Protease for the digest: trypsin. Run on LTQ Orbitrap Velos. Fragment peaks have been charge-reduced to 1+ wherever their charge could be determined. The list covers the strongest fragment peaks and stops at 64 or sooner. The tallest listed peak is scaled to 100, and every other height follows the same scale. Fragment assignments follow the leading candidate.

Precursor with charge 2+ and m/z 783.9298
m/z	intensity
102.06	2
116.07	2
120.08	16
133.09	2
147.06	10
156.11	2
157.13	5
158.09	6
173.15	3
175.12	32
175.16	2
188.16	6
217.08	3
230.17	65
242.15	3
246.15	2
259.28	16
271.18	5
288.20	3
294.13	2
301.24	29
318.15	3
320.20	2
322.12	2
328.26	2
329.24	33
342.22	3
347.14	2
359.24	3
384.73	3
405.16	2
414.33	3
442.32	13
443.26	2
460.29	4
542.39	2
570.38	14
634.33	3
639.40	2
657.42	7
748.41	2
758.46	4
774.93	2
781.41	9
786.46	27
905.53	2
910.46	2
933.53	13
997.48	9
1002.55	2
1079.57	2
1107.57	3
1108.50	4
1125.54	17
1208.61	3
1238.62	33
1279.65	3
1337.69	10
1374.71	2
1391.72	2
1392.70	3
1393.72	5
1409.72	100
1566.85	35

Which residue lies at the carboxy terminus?
Arginine, written R.

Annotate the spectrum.
- 175.12: y1 +R
- 288.20: y2 +I
- 359.24: y3 +A
- 460.29: y4 +T
- 634.33: y5 +C(+71.04)
- 781.41: y6 +F
- 910.46: y7 +E
- 997.48: y8 +S
- 1125.54: y9 +Q
- 1238.62: y10 +L
- 329.24: b1 +(+229.16)-V
- 442.32: b2 +L
- 570.38: b3 +Q
- 657.42: b4 +S
- 786.46: b5 +E
- 933.53: b6 +F
- 1107.57: b7 +C(+71.04)
- 1208.61: b8 +T
- 1279.65: b9 +A
- 158.09: y1-NH3
- 271.18: y2-NH3
- 342.22: y3-NH3
- 443.26: y4-NH3
- 1108.50: y9-NH3
- 639.40: b4-H2O
- 301.24: a1
- 414.33: a2
- 542.39: a3
- 758.46: a5
- 905.53: a6
- 774.93: parent-H2O^2
- 1566.85: parent
- 217.08: int SE
- 242.15: int LQ
- 294.13: int FC(+71.04)-CO
- 322.12: int FC(+71.04)
- 347.14: int C(+71.04)TA
- 102.06: E immonium
- 120.08: F immonium
- 230.17: whole tag

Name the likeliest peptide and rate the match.
(+229.16)-VLQSEFC(+71.04)TAIR
Confidence in the match: almost certain, 99%

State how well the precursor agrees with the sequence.
The calculated m/z equals 783.9292; accordingly, the error equals +0.8 ppm.